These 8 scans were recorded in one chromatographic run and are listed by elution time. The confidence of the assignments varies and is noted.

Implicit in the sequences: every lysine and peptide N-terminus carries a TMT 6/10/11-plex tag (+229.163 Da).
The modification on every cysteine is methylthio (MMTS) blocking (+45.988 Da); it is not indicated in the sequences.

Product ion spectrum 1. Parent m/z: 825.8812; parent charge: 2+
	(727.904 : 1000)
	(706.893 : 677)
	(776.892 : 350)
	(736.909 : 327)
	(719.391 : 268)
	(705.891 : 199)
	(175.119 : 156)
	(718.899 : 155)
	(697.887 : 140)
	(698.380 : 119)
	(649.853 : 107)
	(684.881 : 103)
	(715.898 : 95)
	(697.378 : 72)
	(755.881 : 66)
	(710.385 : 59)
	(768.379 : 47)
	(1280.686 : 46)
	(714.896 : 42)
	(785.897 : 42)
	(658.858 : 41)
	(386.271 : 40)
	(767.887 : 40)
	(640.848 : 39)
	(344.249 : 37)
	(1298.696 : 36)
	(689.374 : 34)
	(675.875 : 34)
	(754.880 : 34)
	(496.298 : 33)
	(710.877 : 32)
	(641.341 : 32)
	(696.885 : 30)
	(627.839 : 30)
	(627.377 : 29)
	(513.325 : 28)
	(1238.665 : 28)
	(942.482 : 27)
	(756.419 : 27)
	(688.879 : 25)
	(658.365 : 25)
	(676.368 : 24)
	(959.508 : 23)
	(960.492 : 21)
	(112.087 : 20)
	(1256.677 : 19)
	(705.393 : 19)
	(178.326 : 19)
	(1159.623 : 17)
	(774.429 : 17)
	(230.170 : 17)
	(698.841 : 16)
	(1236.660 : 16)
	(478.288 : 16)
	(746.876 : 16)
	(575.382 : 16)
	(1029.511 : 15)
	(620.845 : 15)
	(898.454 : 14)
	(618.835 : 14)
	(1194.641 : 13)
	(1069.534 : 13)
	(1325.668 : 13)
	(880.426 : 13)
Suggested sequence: RATS(+79.97)EGES(+79.97)LRR
Certainty: toss-up, 55%
Other possibilities: RAT(+79.97)SEGES(+79.97)LRR (long shot, 35%)
The site of the modification is ambiguous.
Fragment assignments, taking the likeliest candidate:
* 776.89 = precursor-H3PO4++
* 175.12 = y_1+
* 386.27 = b_1+
* 627.38 = b_4-H3PO4+
* 513.33 = y_4-H3PO4+
* 942.48 = b_7-H3PO4+
* 756.42 = b_5-H3PO4+
* 112.09 = R-NH3 immonium
* 230.17 = cleaved tag

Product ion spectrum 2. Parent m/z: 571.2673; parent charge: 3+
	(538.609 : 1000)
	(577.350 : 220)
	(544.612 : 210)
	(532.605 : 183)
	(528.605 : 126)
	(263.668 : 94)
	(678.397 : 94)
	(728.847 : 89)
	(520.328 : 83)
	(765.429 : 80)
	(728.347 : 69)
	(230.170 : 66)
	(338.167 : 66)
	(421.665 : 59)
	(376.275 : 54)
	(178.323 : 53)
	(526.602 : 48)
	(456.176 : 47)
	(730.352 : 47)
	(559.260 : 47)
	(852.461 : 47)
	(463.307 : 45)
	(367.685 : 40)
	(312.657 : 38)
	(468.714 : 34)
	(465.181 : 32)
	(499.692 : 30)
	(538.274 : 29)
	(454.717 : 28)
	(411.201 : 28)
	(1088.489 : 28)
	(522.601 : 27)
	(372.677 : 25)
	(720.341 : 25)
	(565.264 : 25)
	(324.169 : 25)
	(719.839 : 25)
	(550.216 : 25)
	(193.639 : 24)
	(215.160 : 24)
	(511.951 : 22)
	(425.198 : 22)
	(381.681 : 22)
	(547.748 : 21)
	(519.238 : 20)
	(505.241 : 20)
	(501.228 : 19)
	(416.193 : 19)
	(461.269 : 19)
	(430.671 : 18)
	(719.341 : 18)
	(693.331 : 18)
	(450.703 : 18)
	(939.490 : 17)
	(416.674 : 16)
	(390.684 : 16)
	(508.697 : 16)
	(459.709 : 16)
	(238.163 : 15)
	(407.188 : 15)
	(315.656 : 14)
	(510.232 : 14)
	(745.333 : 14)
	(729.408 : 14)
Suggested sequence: RAS(+79.97)CSSSTGGSK
Certainty: near certain, 99%
Chemical formula: C58[13C]8H117N18[15N]2O26PS2; Theoretical neutral mass: 1710.7836 Da; Mass error: -2.1 ppm
Fragment assignments:
* 538.61 = precursor-H3PO4+++
* 577.35 = y_4+
* 263.67 = b_3-H3PO4++
* 678.40 = y_5+
* 520.33 = y_3+
* 765.43 = y_6+
* 230.17 = cleaved tag
* 338.17 = b_4-H3PO4++
* 421.67 = b_5-H2O++
* 376.28 = y_1+
* 852.46 = y_7+
* 463.31 = y_2+
* 312.66 = b_3++
* 468.71 = b_7-H3PO4++
* 465.18 = b_6-H2O++
* 1088.49 = y_9+
* 565.26 = precursor-H2O+++
* 193.64 = b_1++
* 425.20 = b_6-H3PO4++
* 381.68 = b_5-H3PO4++
* 547.75 = b_9-H3PO4++
* 519.24 = b_8-H3PO4++
* 430.67 = b_5++
* 939.49 = y_8+
* 508.70 = b_7-H2O++

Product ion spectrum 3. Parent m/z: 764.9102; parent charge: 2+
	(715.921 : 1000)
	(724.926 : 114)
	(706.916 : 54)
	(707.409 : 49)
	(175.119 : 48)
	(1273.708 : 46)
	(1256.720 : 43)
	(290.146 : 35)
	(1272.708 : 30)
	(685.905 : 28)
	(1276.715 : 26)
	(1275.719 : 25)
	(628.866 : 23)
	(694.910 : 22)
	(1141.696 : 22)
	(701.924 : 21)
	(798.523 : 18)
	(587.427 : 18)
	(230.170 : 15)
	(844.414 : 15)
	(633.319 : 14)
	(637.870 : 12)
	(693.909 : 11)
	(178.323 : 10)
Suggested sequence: KAAS(+79.97)LTEDR
Certainty: near certain, 98%
Chemical formula: C56[13C]8H112N15[15N]2O23P; Theoretical neutral mass: 1527.8064 Da; Mass error: -0.3 ppm
Fragment assignments:
* 715.92 = precursor-H3PO4++
* 175.12 = y_1+
* 1256.72 = b_8-H3PO4+
* 290.15 = y_2+
* 628.87 = b_8-H3PO4++
* 1141.70 = b_7-H3PO4+
* 798.52 = b_4-H3PO4+
* 587.43 = b_1+
* 230.17 = cleaved tag
* 844.41 = y_8-H3PO4+
* 633.32 = y_5+

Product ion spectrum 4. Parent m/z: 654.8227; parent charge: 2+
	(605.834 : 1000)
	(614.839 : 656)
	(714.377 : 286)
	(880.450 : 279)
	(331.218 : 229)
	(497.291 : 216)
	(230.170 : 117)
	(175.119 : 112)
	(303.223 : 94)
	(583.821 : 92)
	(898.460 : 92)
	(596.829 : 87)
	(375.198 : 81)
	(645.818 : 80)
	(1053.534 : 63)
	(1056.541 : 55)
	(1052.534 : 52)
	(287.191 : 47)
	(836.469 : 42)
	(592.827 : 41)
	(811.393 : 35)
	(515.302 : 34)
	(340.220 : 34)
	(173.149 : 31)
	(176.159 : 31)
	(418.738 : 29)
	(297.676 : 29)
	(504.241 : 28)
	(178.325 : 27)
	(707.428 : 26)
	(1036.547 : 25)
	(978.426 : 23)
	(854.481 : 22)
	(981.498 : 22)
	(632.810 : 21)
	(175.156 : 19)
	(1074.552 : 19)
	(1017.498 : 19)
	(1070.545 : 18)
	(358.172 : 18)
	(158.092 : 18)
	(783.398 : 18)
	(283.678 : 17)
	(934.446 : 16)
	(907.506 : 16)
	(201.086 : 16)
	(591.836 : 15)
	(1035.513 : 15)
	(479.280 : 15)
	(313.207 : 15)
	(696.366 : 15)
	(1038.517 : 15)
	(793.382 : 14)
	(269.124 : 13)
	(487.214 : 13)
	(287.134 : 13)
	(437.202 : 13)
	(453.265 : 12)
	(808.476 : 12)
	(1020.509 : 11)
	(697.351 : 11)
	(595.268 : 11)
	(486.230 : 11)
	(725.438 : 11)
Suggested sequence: TPS(+79.97)PIEAER
Certainty: near certain, 99%
Chemical formula: C50[13C]4H91N13[15N]O21P; Theoretical neutral mass: 1307.6325 Da; Mass error: -1.3 ppm
Fragment assignments:
* 605.83 = precursor-H3PO4++
* 714.38 = y_6+
* 880.45 = y_8-H3PO4+
* 331.22 = b_1+
* 497.29 = b_3-H3PO4+
* 230.17 = cleaved tag
* 175.12 = y_1+
* 303.22 = a_1+
* 375.20 = y_3+
* 645.82 = precursor-H2O++
* 836.47 = b_6-H3PO4+
* 504.24 = y_4+
* 707.43 = b_5-H3PO4+
* 1036.55 = b_8-H3PO4+
* 978.43 = y_8+
* 358.17 = y_3-NH3+
* 158.09 = y_1-NH3+
* 783.40 = y_7-H3PO4+
* 934.45 = b_6+
* 907.51 = b_7-H3PO4+
* 201.09 = int EA
* 696.37 = y_6-H2O+
* 487.21 = y_4-NH3+
* 287.13 = y_2-NH3+
* 697.35 = y_6-NH3+
* 595.27 = b_3+
* 486.23 = y_4-H2O+

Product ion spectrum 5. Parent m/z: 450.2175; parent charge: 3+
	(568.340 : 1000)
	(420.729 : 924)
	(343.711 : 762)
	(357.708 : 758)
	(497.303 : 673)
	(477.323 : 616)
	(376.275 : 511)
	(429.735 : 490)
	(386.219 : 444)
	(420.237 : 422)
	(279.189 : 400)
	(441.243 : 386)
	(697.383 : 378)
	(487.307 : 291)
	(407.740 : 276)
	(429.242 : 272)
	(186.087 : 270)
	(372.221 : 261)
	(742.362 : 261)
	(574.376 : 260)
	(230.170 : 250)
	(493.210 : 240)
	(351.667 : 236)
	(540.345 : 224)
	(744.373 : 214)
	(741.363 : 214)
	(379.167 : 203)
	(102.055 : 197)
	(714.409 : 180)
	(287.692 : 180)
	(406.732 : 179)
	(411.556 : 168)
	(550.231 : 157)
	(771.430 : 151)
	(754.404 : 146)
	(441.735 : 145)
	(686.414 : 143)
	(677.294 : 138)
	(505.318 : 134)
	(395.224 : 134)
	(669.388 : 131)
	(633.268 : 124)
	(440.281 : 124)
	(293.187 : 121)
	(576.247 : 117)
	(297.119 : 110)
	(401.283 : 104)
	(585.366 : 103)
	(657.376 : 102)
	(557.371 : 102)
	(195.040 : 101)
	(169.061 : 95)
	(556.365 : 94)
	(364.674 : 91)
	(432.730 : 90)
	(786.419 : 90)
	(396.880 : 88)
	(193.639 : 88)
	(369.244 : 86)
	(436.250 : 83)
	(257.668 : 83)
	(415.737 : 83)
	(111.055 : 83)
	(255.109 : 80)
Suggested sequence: CNT(+79.97)TPTK
Certainty: toss-up, 50%
Other possibilities: CNTT(+79.97)PTK (toss-up, 45%)
The site of the modification is ambiguous.
Fragment assignments, taking the likeliest candidate:
* 477.32 = y_2+
* 376.28 = y_1+
* 574.38 = y_3+
* 230.17 = cleaved tag
* 493.21 = b_2+
* 379.17 = b_1+
* 287.69 = y_3++
* 677.29 = b_4-H3PO4+
* 576.25 = b_3-H3PO4+
* 556.37 = y_3-H2O+

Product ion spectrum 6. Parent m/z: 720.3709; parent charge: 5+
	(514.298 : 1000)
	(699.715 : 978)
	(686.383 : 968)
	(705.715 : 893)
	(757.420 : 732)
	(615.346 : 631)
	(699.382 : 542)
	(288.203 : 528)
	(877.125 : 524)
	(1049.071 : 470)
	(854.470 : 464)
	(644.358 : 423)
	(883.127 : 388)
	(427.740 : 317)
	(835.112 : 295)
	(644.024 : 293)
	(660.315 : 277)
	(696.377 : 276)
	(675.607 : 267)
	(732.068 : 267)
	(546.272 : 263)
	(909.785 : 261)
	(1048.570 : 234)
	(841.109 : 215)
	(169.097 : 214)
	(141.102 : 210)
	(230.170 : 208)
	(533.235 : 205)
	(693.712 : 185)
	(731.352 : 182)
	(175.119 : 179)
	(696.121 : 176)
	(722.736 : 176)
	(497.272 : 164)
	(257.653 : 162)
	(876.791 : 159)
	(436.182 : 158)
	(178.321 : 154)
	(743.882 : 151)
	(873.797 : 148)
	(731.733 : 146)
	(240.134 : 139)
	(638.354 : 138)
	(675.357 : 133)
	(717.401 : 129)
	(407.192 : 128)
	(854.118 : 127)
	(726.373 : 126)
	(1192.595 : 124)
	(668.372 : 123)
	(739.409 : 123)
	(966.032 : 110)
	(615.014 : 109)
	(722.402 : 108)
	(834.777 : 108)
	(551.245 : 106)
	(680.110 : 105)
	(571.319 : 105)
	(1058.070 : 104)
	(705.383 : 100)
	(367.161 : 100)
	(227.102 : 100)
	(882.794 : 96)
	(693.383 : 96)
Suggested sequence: NSDNAPEKGNKSPSPPPDGS(+79.97)PAATPEIR
Certainty: likely, 75%
Other possibilities: NSDNAPEKGNKSPS(+79.97)PPPDGSPAATPEIR (long shot, 15%); NSDNAPEKGNKS(+79.97)PSPPPDGSPAATPEIR (long shot, 10%)
The site of the modification is ambiguous.
Fragment assignments, taking the likeliest candidate:
* 514.30 = y_4+
* 686.38 = y_6+
* 757.42 = y_7+
* 615.35 = y_5+
* 288.20 = y_2+
* 1049.07 = b_14-NH3++
* 854.47 = y_8+
* 644.36 = b_12+++ M+1
* 427.74 = y_8++
* 644.02 = b_12+++
* 660.32 = b_4+
* 546.27 = b_3+
* 1048.57 = b_14-H2O++
* 169.10 = int AP
* 141.10 = int AP-CO
* 230.17 = cleaved tag
* 731.35 = b_5+
* 175.12 = y_1+
* 497.27 = y_4-NH3+
* 257.65 = y_4++
* 240.13 = int PAA
* 407.19 = int PPPD
* 1192.60 = y_12-H3PO4+
* 668.37 = y_6-H2O+
* 739.41 = y_7-H2O+
* 615.01 = b_11+++
* 705.38 = b_14+++
* 367.16 = int PPDG
* 227.10 = int PE

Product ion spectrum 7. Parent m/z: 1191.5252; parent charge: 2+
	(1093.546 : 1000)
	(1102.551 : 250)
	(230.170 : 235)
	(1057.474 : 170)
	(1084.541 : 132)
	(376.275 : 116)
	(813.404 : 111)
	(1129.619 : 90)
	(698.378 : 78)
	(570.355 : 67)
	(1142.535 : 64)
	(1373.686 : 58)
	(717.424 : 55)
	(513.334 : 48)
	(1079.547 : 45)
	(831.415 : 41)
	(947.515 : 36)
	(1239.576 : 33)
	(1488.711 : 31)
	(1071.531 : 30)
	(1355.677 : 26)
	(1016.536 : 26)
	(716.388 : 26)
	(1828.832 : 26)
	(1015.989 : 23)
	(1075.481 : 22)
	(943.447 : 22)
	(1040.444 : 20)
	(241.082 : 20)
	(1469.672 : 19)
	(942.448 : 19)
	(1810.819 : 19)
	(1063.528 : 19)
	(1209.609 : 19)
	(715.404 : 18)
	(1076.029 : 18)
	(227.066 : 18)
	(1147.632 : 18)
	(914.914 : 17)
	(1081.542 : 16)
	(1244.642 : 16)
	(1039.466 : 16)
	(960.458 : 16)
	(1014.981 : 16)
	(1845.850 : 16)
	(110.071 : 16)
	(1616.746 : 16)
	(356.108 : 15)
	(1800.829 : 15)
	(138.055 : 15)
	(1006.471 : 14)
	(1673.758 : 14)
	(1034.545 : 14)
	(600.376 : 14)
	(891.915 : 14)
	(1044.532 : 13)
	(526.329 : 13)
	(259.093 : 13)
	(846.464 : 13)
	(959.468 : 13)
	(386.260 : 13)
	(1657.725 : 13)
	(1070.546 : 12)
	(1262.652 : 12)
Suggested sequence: AS(+79.97)RGDDEDIS(+79.97)TEFGHK
Certainty: near certain, 98%
Chemical formula: C88[13C]8H152N24[15N]2O40P2; Theoretical neutral mass: 2381.0343 Da; Mass error: +0.6 ppm
Fragment assignments:
* 230.17 = cleaved tag
* 1057.47 = b_8-H3PO4+
* 376.28 = y_1+
* 813.40 = b_6-H3PO4+
* 1129.62 = y_8-H3PO4+
* 698.38 = b_5-H3PO4+
* 570.36 = y_3+
* 1142.54 = precursor-H3PO4++
* 1373.69 = y_10-H3PO4+
* 717.42 = y_4+
* 513.33 = y_2+
* 947.52 = y_6+
* 1488.71 = y_11-H3PO4+
* 1016.54 = y_7-H3PO4+
* 943.45 = b_7-H3PO4+ M+1
* 942.45 = b_7-H3PO4+
* 1244.64 = y_9-H3PO4+
* 110.07 = H immonium
* 526.33 = b_3-H3PO4+
* 846.46 = y_5+

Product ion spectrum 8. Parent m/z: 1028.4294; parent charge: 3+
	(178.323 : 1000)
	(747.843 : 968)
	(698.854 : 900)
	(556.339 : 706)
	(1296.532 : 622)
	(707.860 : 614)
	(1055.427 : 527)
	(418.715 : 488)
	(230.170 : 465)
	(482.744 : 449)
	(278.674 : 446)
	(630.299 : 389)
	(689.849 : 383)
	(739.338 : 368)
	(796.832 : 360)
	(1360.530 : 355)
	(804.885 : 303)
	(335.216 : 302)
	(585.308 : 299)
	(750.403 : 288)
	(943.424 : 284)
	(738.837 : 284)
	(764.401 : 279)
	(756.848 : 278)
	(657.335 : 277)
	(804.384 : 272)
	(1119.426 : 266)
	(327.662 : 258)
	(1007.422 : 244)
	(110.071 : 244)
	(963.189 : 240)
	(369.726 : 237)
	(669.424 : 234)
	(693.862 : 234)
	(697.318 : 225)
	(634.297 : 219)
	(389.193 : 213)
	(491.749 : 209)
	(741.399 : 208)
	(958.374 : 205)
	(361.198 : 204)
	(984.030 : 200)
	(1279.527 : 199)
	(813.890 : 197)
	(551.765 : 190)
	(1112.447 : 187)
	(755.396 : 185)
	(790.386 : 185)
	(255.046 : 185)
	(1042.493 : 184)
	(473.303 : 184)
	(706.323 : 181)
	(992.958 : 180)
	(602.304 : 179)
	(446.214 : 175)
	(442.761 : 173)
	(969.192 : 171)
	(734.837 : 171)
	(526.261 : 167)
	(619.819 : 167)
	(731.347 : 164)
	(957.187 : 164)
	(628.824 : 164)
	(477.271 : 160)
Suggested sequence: SRT(+79.97)LS(+79.97)QSSESGTLPSGPPGHTM(+15.99)EVSC
Certainty: likely, 75%
Other possibilities: S(+79.97)RTLS(+79.97)QSSESGTLPSGPPGHTM(+15.99)EVSC (long shot, 10%)
The site of the modification is ambiguous.
Fragment assignments, taking the likeliest candidate:
* 556.34 = b_3-H3PO4+
* 1296.53 = y_13-CH4SO+
* 1055.43 = y_10-CH4SO+
* 418.72 = b_5-H3PO4++
* 230.17 = cleaved tag
* 482.74 = b_6-H3PO4++
* 278.67 = b_3-H3PO4++
* 796.83 = b_12-H2O++
* 1360.53 = y_13+
* 335.22 = b_4-H3PO4++
* 756.85 = b_12-H3PO4++
* 1119.43 = y_10+
* 327.66 = b_3++
* 110.07 = H immonium
* 669.42 = b_4-H3PO4+
* 634.30 = b_9-H3PO4++
* 389.19 = int PPGH
* 958.37 = y_9-CH4SO+
* 1112.45 = y_11-CH4SO+
* 255.05 = y_2+
* 473.30 = b_2+
* 706.32 = b_11-H3PO4++
* 526.26 = b_7-H3PO4++

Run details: The sample was obtained from Mus musculus. Proteins were proteolysed with trypsin. Acquisition instrument: Orbitrap Fusion Lumos.